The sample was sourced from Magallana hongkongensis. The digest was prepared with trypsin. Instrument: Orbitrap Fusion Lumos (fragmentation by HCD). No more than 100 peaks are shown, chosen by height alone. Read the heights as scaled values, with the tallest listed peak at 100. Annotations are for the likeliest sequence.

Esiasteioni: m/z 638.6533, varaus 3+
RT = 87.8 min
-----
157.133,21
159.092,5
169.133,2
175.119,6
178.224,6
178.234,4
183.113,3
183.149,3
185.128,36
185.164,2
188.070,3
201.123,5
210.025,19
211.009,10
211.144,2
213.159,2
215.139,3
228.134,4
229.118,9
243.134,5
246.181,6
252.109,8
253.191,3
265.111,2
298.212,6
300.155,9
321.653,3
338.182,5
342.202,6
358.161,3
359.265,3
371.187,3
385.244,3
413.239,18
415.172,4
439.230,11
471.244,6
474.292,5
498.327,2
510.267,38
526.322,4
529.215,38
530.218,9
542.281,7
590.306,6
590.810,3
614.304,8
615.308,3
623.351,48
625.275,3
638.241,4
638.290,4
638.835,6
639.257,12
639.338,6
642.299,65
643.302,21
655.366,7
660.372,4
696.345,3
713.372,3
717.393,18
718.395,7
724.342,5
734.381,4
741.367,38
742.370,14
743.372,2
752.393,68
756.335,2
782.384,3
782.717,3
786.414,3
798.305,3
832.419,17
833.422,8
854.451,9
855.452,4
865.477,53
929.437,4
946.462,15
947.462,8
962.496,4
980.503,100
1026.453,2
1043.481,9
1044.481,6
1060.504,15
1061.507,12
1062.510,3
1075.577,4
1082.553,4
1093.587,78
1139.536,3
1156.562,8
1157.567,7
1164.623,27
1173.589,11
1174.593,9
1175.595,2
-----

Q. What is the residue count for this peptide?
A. The peptide is 16 residues long.

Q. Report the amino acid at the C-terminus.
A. Lysine (K).

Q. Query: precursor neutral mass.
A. Taking the proton mass 1.00728 off the m/z and then multiplying by 3 gives 1912.938 Da.

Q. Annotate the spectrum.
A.
ion	m/z
y2	246.18
y3	359.27
y4	474.29
y5	660.37
y6	717.39
y7	832.42
y8	946.46
y9	1060.50
y10	1173.59
b2	252.11
b3	415.17
b4	529.22
b4 2+	265.11
b5	642.30
b5 2+	321.65
b6	741.37
b6 2+	371.19
b7	854.45
y8-NH3	929.44
y9-NH3	1043.48
y10-NH3	1156.56
b5-NH3	625.28
b6-NH3	724.34
a5	614.30
a6	713.37
imm. W	159.09
b4 13C	530.22
a5 13C	615.31
b5 13C	643.30
y6 13C	718.40
b6 13C	742.37
b6 13C2	743.37
y7 13C	833.42
b7 13C	855.45
y8 13C	947.46
y9-NH3 13C	1044.48
y9 13C	1061.51
y9 13C2	1062.51
y10-NH3 13C	1157.57
y10 13C	1174.59
y10 13C2	1175.60

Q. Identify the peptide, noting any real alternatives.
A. HNYNIVLNNN[Deamidated]GWDIVK (99%)

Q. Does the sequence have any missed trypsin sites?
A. Missed cleavages: none.

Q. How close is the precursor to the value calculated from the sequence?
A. We calculate m/z 638.6550, so the error is -2.7 ppm.